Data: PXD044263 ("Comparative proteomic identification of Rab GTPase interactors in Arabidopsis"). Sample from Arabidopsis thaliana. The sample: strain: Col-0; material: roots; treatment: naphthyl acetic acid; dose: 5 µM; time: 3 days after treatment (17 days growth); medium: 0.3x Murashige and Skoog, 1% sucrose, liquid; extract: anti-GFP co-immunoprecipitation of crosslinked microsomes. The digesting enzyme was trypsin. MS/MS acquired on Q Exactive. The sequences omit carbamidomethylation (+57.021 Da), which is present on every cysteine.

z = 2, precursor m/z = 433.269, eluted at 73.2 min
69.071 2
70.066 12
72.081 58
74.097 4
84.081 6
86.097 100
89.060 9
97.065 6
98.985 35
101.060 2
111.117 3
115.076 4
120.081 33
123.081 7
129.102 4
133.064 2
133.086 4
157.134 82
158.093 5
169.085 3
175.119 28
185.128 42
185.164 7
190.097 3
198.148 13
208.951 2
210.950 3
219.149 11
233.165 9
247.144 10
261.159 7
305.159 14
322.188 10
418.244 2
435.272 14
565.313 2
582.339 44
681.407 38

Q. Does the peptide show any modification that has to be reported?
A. No, nothing to report.

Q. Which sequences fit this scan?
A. ALVFLFR, 99%

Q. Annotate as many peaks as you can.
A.
- 72.081: immonium V
- 86.097: immonium L/I
- 120.081: immonium F
- 157.134: a2
- 158.093: y1-NH3
- 175.119: y1
- 185.128: b2
- 219.149: int. VF-CO
- 233.165: int. FL-CO
- 247.144: int. VF
- 261.159: int. FL
- 305.159: y2-NH3
- 322.188: y2
- 418.244: y3-NH3
- 435.272: y3
- 565.313: y4-NH3
- 582.339: y4
- 681.407: y5